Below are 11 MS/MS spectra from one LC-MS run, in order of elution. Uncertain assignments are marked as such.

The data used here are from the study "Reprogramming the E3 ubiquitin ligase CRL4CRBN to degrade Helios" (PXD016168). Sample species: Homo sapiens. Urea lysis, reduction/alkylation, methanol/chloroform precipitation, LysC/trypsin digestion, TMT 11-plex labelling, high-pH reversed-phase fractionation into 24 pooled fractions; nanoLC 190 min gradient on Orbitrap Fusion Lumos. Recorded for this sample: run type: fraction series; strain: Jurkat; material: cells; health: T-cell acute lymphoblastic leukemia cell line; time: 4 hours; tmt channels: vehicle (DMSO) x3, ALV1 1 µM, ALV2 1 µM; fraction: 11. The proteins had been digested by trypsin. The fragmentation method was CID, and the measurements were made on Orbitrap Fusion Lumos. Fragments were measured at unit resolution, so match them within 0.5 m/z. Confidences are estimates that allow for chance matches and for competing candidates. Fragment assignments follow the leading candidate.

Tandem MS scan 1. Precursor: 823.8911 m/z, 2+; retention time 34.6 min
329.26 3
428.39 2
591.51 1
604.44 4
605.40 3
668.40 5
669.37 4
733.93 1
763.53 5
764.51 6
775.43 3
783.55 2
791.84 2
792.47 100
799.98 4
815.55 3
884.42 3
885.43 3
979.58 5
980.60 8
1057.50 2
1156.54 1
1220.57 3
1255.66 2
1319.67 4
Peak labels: 668.40 y5+ | 884.42 y7+ | 329.26 b1+ | 428.39 b2+ | 591.51 b3+ | 763.53 b5+ | 979.58 b7+
Sequence: [+229.1629]-VVYGDTDSVM[+15.9949]C[+57.0215]R (0.90)
Calculated mass: 1645.7643 Da
Mass error: +2.0 ppm
Matched intensity: 14%
Neutral mass: 1645.768 Da

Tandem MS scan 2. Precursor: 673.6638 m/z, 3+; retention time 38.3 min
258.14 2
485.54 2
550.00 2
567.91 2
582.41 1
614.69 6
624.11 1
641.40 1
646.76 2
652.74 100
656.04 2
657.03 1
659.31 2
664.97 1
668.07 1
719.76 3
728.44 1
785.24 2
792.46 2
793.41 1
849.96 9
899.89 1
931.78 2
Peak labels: 550.00 b7++ | 614.69 b8++
Sequence: [+229.1629]-VRPEEEEEPLMEM[+15.9949]R (0.55); else [+229.1629]-VRPEEEEEPLM[+15.9949]EMR (0.35)
Neutral mass: 2017.970 Da

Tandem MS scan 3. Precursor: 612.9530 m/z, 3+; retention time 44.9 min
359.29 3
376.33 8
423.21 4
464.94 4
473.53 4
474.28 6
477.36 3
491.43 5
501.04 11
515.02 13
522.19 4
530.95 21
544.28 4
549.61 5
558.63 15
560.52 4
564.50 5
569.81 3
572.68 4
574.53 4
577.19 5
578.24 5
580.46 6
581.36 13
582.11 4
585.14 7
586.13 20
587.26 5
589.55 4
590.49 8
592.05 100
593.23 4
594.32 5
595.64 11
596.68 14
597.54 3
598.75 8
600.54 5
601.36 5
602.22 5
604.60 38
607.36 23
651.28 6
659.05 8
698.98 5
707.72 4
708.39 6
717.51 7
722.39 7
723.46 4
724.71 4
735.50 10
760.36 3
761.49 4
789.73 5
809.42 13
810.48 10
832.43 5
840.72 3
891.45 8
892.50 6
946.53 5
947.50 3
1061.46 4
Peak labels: 423.21 y3+ | 651.28 y5+ | 722.39 y6+ | 809.42 y7+ | 946.53 y8+ | 760.36 b4+ | 891.45 b5+ | 515.02 b6++ | 558.63 b7++ | 607.36 precursor-H2O+++ | 723.46 y6+ M+1 | 947.50 y8+ M+1
Sequence: [+229.1629]-C[+57.0215]PLC[+57.0215]MHSALDM[+15.9949]TR (0.99)
Calculated mass: 1835.8354 Da
Mass error: +1.0 ppm
Matched intensity: 19%
Neutral mass: 1835.837 Da

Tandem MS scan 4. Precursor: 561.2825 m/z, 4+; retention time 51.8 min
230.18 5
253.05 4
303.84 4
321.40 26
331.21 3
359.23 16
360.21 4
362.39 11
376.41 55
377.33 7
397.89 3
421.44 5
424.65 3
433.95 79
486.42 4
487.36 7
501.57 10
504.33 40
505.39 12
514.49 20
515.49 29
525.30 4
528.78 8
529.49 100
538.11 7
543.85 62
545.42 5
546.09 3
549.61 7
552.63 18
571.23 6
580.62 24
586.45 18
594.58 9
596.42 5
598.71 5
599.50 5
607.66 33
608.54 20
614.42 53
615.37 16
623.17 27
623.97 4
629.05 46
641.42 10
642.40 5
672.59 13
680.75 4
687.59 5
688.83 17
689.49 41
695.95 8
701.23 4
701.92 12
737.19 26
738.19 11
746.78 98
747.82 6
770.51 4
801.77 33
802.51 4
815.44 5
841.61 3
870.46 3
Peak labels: 376.41 y1+ | 504.33 y2+ | 641.42 y3+ | 321.40 y3++ | 770.51 y4+ | 514.49 y6++ | 607.66 y7++ | 688.83 y8++ | 746.78 y9++ | 543.85 y10+++ | 629.05 y13+++ | 359.23 b1+ | 614.42 b4+ | 433.95 b6++ | 737.19 b10++ | 801.77 b11++ | 580.62 b12+++ | 487.36 y2-NH3+ | 525.30 b3-H2O+ | 331.21 a1+ | 586.45 a4+ | 515.49 b7++ or a3+ | 360.21 b1+ M+1 | 377.33 y1+ M+1 | 505.39 y2+ M+1 | 615.37 b4+ M+1 | 642.40 y3+ M+1
Sequence: [+229.1629]-EPSAHDYWWAEHQK[+229.1629] (0.99)
Calculated mass: 2241.1009 Da
Mass error: -0.0 ppm
Matched intensity: 65%
Neutral mass: 2241.101 Da

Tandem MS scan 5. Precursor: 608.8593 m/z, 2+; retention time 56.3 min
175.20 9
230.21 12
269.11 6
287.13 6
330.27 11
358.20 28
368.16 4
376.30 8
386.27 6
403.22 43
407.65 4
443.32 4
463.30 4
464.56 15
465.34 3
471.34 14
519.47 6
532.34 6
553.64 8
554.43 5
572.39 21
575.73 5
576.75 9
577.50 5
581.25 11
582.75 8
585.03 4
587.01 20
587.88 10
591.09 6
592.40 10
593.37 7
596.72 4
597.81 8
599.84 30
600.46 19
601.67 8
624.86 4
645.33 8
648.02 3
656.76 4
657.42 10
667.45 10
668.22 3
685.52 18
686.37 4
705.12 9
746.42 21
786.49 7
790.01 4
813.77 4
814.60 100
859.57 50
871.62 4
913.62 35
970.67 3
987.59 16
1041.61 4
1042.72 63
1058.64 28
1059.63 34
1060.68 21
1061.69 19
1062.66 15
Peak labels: 175.20 y1+ | 403.22 y3+ | 532.34 y4+ | 645.33 y5+ | 746.42 y6+ | 859.57 y7+ | 358.20 b1+ | 471.34 b2+ | 572.39 b3+ | 685.52 b4+ | 814.60 b5+ | 913.62 b6+ | 1042.72 b7+ | 287.13 y2-NH3+ | 386.27 y3-NH3+ | 667.45 b4-H2O+ | 330.27 a1+ | 443.32 a2+ | 786.49 a5+ | 599.84 precursor-H2O++ | 686.37 b4+ M+1
Sequence: [+229.1629]-QLTLEVER (0.99)
Calculated mass: 1215.7026 Da
Mass error: +1.2 ppm
Matched intensity: 56%
Neutral mass: 1215.704 Da

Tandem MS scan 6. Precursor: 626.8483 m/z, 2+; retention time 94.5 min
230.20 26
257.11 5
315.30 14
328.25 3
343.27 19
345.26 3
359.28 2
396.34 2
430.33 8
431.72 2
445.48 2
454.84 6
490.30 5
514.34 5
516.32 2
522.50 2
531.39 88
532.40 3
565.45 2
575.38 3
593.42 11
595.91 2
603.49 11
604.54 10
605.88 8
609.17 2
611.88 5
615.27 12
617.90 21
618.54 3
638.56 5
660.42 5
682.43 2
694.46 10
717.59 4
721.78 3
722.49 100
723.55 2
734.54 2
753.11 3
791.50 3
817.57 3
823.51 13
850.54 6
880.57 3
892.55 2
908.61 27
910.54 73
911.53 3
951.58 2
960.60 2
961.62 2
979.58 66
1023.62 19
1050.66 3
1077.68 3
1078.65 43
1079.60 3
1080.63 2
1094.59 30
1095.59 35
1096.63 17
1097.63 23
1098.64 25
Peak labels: 345.26 y3+ | 531.39 y4+ | 660.42 y5+ | 823.51 y6+ | 910.54 y7+ | 343.27 b1+ | 430.33 b2+ | 593.42 b3+ | 722.49 b4+ | 908.61 b5+ | 979.58 b6+ | 1078.65 b7+ | 328.25 y3-NH3+ | 514.34 y4-NH3+ | 892.55 y7-H2O+ | 575.38 b3-H2O+ | 961.62 b6-H2O+ | 315.30 a1+ | 565.45 a3+ | 694.46 a4+ | 880.57 a5+ | 1050.66 a7+ | 617.90 precursor-H2O++ | 532.40 y4+ M+1 | 723.55 b4+ M+1 | 911.53 y7+ M+1 | 1079.60 b7+ M+1
Sequence: [+229.1629]-ISYEWAVR (0.99)
Calculated mass: 1251.6815 Da
Mass error: +0.5 ppm
Matched intensity: 64%
Neutral mass: 1251.682 Da

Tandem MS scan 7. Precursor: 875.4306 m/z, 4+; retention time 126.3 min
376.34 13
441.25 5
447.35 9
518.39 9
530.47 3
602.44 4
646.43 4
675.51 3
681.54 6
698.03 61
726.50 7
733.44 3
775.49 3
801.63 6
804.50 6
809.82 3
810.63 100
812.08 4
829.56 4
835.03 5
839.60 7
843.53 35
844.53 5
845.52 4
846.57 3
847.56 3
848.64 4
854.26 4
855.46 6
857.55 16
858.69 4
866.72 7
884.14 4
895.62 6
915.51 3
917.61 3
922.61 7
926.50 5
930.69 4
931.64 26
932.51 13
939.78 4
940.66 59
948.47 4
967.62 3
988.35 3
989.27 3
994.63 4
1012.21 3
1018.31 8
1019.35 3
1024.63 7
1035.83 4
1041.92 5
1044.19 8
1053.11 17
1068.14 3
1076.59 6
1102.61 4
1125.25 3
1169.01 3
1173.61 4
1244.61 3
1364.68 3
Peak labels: 376.34 y1+ | 447.35 y2+ | 518.39 y3+ | 681.54 y4+ | 698.03 y11++ | 810.63 y13++ | 967.62 y17++ | 1024.63 y19++ | 1068.14 y20++ | 1125.25 y21++ | 646.43 b4+ | 733.44 b5+ | 804.50 b6+ | 1076.59 b9+ | 1364.68 b12+ | 855.46 b17++ | 940.66 b19++ | 1053.11 b21++ | 931.64 b19-H2O++ | 1044.19 b21-H2O++
Sequence: [+229.1629]-QNSSSAQGSSSNSGGGSGIPQPPPGMSFYAAK[+229.1629] (0.99)
Calculated mass: 3497.6887 Da
Mass error: +1.3 ppm
Matched intensity: 60%
Neutral mass: 3497.693 Da

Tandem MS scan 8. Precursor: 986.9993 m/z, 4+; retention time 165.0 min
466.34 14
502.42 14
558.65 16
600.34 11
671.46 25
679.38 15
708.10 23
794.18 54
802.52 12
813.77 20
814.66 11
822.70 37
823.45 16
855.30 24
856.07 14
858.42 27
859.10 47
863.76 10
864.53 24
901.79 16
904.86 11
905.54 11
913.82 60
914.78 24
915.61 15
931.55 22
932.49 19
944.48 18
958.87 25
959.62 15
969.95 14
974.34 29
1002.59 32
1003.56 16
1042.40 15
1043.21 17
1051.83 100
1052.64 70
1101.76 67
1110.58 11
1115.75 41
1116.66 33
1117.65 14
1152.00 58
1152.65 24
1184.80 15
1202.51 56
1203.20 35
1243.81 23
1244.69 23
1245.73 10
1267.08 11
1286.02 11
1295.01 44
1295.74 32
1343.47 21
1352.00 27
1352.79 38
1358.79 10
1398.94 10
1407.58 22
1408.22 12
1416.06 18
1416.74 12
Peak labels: 794.18 y14++ | 958.87 y17++ | 1051.83 y19++ | 1152.00 y21++ | 1202.51 y22++ | 1295.01 y24++ | 863.76 y24+++ | 901.79 y25+++ | 944.48 y26+++ | 671.46 b4+ | 802.52 b5+ | 931.55 b6+ | 1002.59 b7+ | 822.70 b13++ | 558.65 y8++ or b8++ | 600.34 b3+ or y3-H2O+ | 1243.81 y10+ or b9+ | 1352.00 y25++ or b24++ | 1416.06 y26++ or b26++ | 1003.56 b7+ M+1
Sequence: [+229.1629]-ELQAMEALQNGQTTVEGSIEGQSAGAASHAMIEK[+229.1629] (0.90)
Calculated mass: 3943.9661 Da
Mass error: +0.5 ppm
Matched intensity: 38%
Neutral mass: 3943.968 Da

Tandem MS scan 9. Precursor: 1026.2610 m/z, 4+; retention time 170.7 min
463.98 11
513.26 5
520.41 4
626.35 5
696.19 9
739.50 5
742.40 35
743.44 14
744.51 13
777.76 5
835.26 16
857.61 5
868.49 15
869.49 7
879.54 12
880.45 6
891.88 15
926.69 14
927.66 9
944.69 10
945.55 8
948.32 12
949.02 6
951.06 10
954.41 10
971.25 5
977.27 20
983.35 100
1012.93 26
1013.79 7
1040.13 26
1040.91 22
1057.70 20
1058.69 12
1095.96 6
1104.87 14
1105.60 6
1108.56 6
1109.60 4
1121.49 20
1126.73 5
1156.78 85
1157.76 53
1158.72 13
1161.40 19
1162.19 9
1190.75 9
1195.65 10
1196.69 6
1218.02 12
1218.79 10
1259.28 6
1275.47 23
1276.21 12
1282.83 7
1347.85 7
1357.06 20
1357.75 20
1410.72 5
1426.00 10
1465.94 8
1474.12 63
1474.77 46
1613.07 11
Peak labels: 742.40 y7+ | 879.54 y8+ | 1108.56 y11+ | 1195.65 y12+ | 1410.72 y14+ | 1040.13 y20++ | 1104.87 y21++ | 1161.40 y22++ | 1218.02 y23++ | 1275.47 y24++ | 1357.06 y25++ | 1474.12 y27++ | 857.61 b6+ | 944.69 b7+ | 1057.70 b8+ | 1156.78 b9+ | 696.19 b11++ | 777.76 b12++ | 835.26 b13++ | 891.88 b14++ | 948.32 b15++ | 1012.93 b16++ | 1347.85 y25-H2O++ | 926.69 b7-H2O+ or y18++ | 743.44 y7+ M+1 | 880.45 y8+ M+1 | 945.55 b7+ M+1 | 1058.69 b8+ M+1 | 1109.60 y11+ M+1 | 1157.76 b9+ M+1 | 1196.69 y12+ M+1
Sequence: [+229.1629]-LQGSELSLVPHYDILEPEELAENTSGGDHPSTQGPR (0.90)
Calculated mass: 4101.0130 Da
Mass error: +0.5 ppm
Matched intensity: 56%
Neutral mass: 4101.015 Da

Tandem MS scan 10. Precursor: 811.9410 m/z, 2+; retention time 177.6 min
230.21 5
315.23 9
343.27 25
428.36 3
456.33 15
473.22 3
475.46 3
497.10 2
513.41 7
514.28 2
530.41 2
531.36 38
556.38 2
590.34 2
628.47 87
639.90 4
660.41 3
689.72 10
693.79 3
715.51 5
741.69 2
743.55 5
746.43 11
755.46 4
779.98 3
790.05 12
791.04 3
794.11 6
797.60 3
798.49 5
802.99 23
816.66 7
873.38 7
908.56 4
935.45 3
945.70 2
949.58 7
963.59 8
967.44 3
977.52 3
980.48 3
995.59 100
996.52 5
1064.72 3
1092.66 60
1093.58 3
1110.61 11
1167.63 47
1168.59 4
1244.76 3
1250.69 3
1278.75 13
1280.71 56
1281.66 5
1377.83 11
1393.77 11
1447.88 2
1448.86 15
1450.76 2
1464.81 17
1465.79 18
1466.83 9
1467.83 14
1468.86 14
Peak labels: 531.36 y4+ | 660.41 y5+ | 908.56 y7+ | 995.59 y8+ | 1110.61 y9+ | 1167.63 y10+ | 1280.71 y11+ | 343.27 b1+ | 456.33 b2+ | 628.47 b4+ | 715.51 b5+ | 816.66 b6+ | 963.59 b7+ | 1092.66 b8+ | 1278.75 b9+ | 1377.83 b10+ | 1448.86 b11+ | 977.52 y8-H2O+ | 798.49 b6-H2O+ | 945.70 b7-H2O+ | 315.23 a1+ | 428.36 a2+ | 1064.72 a8+ | 1250.69 a9+ | 802.99 precursor-H2O++ | 996.52 y8+ M+1 | 1168.59 y10+ M+1 | 1281.66 y11+ M+1
Sequence: [+229.1629]-LLGDSTFEWVAR (0.99)
Calculated mass: 1621.8667 Da
Mass error: +0.5 ppm
Matched intensity: 73%
Neutral mass: 1621.867 Da

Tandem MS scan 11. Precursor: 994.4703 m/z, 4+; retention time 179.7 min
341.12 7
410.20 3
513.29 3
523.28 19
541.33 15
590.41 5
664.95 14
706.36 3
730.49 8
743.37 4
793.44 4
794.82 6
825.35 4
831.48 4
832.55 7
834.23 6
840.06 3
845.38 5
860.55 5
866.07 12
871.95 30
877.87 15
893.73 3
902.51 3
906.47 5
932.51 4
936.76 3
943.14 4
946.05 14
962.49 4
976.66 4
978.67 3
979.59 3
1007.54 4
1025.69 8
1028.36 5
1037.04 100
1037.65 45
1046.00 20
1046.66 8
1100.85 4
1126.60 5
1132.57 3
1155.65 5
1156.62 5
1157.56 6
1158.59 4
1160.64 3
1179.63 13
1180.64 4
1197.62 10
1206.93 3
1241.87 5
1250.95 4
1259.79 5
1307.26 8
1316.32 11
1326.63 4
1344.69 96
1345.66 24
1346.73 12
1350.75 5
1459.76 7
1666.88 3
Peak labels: 706.36 y7+ | 793.44 y8+ | 906.47 y9+ | 1132.57 y11+ | 1344.69 y13+ | 831.48 b5+ | 1160.64 b8+ | 1459.76 b11+ | 946.05 b15++ | 1046.00 b17++ | 1259.79 b22++ | 1316.32 b23++ | 1326.63 y13-H2O+ | 1307.26 b23-H2O++ | 932.51 a6+ | 1345.66 y13+ M+1
Sequence: [+229.1629]-QETENEEASVIETNSTVPGADSIPDPELSGESLTAE (0.90)
Calculated mass: 3973.8491 Da
Mass error: +0.8 ppm
Matched intensity: 32%
Neutral mass: 3973.852 Da